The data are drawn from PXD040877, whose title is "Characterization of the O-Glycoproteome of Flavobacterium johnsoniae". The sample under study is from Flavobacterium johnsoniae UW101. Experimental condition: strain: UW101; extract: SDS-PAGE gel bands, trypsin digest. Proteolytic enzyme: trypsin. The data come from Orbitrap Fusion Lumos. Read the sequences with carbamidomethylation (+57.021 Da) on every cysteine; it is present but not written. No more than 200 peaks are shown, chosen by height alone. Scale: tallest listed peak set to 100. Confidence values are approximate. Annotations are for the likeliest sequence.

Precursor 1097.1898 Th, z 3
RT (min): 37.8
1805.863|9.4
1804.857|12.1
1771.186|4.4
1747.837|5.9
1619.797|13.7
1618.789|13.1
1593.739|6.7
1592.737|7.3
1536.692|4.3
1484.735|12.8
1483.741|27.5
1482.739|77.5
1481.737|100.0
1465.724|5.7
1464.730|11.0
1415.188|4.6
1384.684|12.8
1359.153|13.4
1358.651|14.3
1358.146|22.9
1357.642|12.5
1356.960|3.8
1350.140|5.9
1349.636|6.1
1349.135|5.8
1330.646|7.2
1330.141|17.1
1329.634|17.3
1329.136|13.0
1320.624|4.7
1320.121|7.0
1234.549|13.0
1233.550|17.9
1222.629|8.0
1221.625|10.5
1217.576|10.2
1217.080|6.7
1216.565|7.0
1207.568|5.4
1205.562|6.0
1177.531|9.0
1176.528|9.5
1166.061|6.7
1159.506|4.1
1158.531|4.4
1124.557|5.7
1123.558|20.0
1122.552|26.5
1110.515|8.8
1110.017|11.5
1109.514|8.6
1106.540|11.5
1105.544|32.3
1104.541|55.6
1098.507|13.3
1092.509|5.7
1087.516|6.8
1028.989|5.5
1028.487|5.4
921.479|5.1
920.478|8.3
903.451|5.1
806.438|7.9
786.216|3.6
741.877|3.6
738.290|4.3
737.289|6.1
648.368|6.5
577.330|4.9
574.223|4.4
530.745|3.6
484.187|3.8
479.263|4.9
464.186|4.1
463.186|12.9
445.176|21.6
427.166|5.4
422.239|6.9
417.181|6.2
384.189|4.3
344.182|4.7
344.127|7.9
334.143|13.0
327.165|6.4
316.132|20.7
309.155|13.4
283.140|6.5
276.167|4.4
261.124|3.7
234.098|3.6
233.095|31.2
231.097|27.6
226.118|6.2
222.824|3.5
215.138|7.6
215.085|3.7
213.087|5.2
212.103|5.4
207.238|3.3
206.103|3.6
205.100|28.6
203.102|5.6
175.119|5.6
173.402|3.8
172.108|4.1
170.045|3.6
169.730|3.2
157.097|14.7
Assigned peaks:
y1: 175.119
y2: 276.167
y5: 577.330
y6: 648.368
y8: 806.438
y9: 920.478
y10: 1122.552
y11: 1221.625
y12: 1384.684
y13: 1481.737
y14: 1618.789
y15: 1747.837
y16: 1804.857
y19^2: 1109.514
y20^2: 1166.061
y24^2: 1329.136
y25^2: 1357.642
b2: 233.095
b3: 334.143
b4: 463.186
y9-NH3: 903.451
y10-H2O: 1104.541
y21-H2O^2: 1207.568
y24-H2O^2: 1320.121
y25-NH3^2: 1349.135
b2-H2O: 215.085
b3-H2O: 316.132
b4-H2O: 445.176
b21-H2O^2: 1176.528
b22-H2O^2: 1233.550
a2: 205.100
int(TE-CO): 203.102
int(GPG): 212.103
int(TE-H2O): 213.087
int(TI): 215.138
int(PGA): 226.118
int(TE): 231.097
int(PY): 261.124
int(GPGA): 283.140
int(PGAT): 327.165
int(TEI): 344.182
a2 13C: 206.103
b2 13C: 234.098
b4 13C: 464.186
y9 13C: 921.479
y10-H2O 13C: 1105.544
y10-H2O 13C2: 1106.540
y19^2 13C: 1110.017
y19^2 13C2: 1110.515
y10 13C: 1123.558
y10 13C2: 1124.557
y11 13C: 1222.629
y24-H2O^2 13C: 1320.624
y24^2 13C: 1329.634
y24^2 13C2: 1330.141
y24^2 13C3: 1330.646
y25-NH3^2 13C: 1349.636
y25-NH3^2 13C2: 1350.140
y25^2 13C: 1358.146
y25^2 13C2: 1358.651
y25^2 13C3: 1359.153
y13 13C: 1482.739
y13 13C2: 1483.741
y13 13C3: 1484.735
y14 13C: 1619.797
y16 13C: 1805.863
Candidate: TMTEIGPGATIYSYGEHPYVW[+15.9949]NGTASTLTR [0.75]; or something unlisted [0.25]
Precursor neutral mass: 3288.548 Da